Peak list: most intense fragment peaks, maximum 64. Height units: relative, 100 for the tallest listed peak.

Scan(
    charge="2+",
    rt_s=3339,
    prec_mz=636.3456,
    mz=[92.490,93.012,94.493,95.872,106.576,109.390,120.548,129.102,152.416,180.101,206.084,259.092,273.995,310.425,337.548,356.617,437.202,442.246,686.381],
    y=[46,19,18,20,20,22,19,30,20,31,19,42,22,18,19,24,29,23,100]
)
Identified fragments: 686.381 = y7+ | 259.092 = b2+ +EE | 129.102 = y1-H2O+ | 442.246 = y9-NH3++
Best hit: EEITLGGPVTQK, 60%
Observed mass: 1270.677 Da

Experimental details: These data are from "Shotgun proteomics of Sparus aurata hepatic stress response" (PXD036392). Taxon: Sparus aurata. The sample: material: liver; trial: overcrowding; time: 54 days. Digested with trypsin. Spectra were acquired on Q Exactive.